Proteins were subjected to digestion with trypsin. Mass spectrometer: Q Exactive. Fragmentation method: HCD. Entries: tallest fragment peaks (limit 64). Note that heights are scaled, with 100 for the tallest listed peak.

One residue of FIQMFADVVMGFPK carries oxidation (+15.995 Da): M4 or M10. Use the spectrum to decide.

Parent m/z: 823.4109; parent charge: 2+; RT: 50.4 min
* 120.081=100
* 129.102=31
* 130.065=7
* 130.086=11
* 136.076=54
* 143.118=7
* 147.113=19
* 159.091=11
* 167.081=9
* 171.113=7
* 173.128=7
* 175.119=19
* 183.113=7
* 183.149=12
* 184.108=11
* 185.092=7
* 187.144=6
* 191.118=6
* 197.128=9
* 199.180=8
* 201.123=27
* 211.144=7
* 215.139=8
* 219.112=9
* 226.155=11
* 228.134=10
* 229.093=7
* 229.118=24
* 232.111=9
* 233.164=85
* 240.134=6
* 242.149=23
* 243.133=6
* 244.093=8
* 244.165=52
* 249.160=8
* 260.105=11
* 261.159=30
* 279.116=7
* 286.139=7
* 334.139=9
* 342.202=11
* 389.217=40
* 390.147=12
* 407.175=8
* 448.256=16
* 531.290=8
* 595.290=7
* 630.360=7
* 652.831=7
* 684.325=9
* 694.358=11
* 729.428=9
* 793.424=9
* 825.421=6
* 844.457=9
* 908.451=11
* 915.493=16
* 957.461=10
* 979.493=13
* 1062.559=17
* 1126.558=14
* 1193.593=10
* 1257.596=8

The modification is placed on M10, which gives FIQMFADVVM[Oxidation]GFPK. The ions y8+ at 908.451, y9+ at 979.493 and y10+ at 1126.558 fit M10 and not M4.

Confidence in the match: 99%
Labelled peaks:
ion	m/z
y1+	147.113
y2+	244.165
y4+	448.256
y5+	595.290
y6+	694.358
y7+	793.424
y8+	908.451
y9+	979.493
y10+	1126.558
y11+	1257.596
b2+	261.159
b3+	389.217
y1-H2O+	129.102
y1-NH3+	130.086
y2-H2O+	226.155
y5-CH4SO+	531.290
y6-CH4SO+	630.360
y7-CH4SO+	729.428
y8-CH4SO+	844.457
y9-CH4SO+	915.493
y10-CH4SO+	1062.559
y11-CH4SO+	1193.593
y12-H2O++	684.325
a2+	233.164
FA-CO internal	191.118
FA internal	219.112
QM-CO internal	232.111
IQ internal	242.149
QM internal	260.105
MF internal	279.116
ADV internal	286.139
FAD internal	334.139
QMF internal	407.175
F immonium	120.081